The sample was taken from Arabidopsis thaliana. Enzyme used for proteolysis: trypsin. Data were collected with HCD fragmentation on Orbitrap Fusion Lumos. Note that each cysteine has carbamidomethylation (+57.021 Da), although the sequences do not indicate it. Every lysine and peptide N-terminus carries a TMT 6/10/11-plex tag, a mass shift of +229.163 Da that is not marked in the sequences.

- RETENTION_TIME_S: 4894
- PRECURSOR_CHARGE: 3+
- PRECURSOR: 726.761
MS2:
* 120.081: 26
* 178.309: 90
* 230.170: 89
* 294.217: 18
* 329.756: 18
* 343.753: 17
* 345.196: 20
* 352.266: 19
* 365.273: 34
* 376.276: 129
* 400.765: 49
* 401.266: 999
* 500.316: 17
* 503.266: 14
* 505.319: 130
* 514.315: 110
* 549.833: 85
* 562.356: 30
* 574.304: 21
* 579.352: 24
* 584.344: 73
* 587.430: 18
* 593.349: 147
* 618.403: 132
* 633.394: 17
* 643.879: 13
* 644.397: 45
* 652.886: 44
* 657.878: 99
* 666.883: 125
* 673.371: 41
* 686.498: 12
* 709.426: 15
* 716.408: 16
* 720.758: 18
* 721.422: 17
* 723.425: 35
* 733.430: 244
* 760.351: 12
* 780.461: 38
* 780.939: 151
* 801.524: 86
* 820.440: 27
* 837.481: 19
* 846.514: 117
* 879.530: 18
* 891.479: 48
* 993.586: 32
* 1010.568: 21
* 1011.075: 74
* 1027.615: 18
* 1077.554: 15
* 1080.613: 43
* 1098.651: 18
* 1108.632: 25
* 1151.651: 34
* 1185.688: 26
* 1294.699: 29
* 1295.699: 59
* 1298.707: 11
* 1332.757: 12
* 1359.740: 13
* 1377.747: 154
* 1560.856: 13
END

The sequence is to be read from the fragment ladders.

The precursor's neutral mass is 2177.261 Da, given m/z 726.761 and charge 3+.

y ladder, read from the C-terminal end, beginning with water plus a proton (19.018):
y1 376.276: +357.258 = K(+229.16)
y2 505.319: +129.043 = E
y3 618.403: +113.084 = L/I
y4 733.430: +115.027 = D
y5 846.514: +113.084 = L/I
y6 993.586: +147.072 = F
y7 1080.613: +87.027 = S
y8 1151.651: +71.038 = A
y10 1377.747: +226.096 = maybe E + P; order not shown
Final y -> MH+: 800.52 = an unresolved gap

For the b series, read from the N-terminus and start from a proton (1.007):
b1 587.430: +586.423 = K(+229.16) with the terminal +229.16
b2 686.498: +99.068 = V
b3 801.524: +115.026 = D
b5 1027.615: +226.091 = maybe E + P; order not shown
b6 1098.651: +71.036 = A
b7 1185.688: +87.037 = S
b8 1332.757: +147.069 = F

The steps fix KVD[gap 226.091]ASFLDLEK, where a mass stands for residues that they leave open. I and L are not distinguished.

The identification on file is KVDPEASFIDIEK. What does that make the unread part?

PE weighs 226.095, for the gap of 226.091.
Peptide mass: 2177.255 Da (calculated).

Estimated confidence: 0.99
Ion assignments:
376.276  y1
505.319  y2
618.403  y3
733.430  y4
846.514  y5
993.586  y6
1080.613  y7
1151.651  y8
1377.747  y10
587.430  b1
294.217  b1²⁺
686.498  b2
343.753  b2²⁺
801.524  b3
401.266  b3²⁺
1027.615  b5
514.315  b5²⁺
1098.651  b6
549.833  b6²⁺
1185.688  b7
593.349  b7²⁺
1332.757  b8
666.883  b8²⁺
723.425  b9²⁺
780.939  b10²⁺
837.481  b11²⁺
716.408  y4-NH3
1359.740  y10-H2O
584.344  b7-H2O²⁺
657.878  b8-H2O²⁺
720.758  precursor-H2O³⁺
120.081  F immonium
230.170  tag ion
Likely also present: DSAAVFAWK (2+, m/z 726.92): b3 503.266, y2 562.356, b4 574.304, y3 633.394, b5 673.371, y4 780.461, b6 820.440, y5 879.530, b7 891.479, b8 1077.554, y8 1108.632